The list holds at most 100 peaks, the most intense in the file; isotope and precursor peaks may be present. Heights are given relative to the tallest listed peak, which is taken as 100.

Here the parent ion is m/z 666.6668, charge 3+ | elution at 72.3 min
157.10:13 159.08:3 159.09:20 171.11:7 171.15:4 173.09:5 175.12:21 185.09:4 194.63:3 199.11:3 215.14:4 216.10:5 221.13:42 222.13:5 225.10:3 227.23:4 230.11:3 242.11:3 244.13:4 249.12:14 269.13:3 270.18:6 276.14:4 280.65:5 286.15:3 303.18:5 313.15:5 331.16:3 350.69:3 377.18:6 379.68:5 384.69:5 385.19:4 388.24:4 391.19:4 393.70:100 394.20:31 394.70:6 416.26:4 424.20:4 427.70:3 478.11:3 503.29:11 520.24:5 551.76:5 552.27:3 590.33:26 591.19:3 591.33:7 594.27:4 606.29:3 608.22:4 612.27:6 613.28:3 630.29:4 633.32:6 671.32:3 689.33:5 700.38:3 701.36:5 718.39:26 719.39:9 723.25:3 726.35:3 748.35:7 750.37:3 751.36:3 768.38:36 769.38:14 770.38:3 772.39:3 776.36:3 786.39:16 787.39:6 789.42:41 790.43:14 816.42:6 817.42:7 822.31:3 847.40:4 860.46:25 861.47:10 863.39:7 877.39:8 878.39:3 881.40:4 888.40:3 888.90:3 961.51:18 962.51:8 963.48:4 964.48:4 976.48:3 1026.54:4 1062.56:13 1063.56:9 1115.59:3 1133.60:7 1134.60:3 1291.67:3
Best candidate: TFQSAATSAATTAAQSSLQR (confidence 99%)
PTMs: none; Elemental formula: C82H136N26O32; Bonds covered: 15 of 19; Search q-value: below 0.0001; Organism: Danio rerio; Precursor neutral mass: 1996.979 Da
Explained peaks:
175.12	y1
221.13	a2
222.13	a2 M+1
230.11	internal SAA
244.13	internal AAT
249.12	b2
286.15	y2-NH3
303.18	y2
331.16	internal SAAT
350.69	y6-H2O++
377.18	b3
416.26	y3
503.29	y4
590.33	y5
591.33	y5 M+1
606.29	b6
689.33	b7-H2O
700.38	y6-H2O
701.36	y6-NH3
718.39	y6
719.39	y6 M+1
772.39	y7-NH3
776.36	b8-H2O
789.42	y7
790.43	y7 M+1
847.40	b9-H2O
860.46	y8
861.47	y8 M+1
961.51	y9
962.51	y9 M+1
1062.56	y10
1063.56	y10 M+1
1115.59	y11-H2O
1133.60	y11
1134.60	y11 M+1
1291.67	y13
Probable co-eluting peptide: ELEGHISDLQEDLESER, charge 3, m/z 666.98; its peaks: y3 391.19, y4 520.24, y5 633.32, y6 748.35, y7 877.39, b8 881.40

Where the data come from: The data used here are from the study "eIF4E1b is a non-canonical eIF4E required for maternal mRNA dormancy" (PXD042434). Species sampled: Danio rerio. The peptides result from digestion with trypsin. Fragmentation | HCD.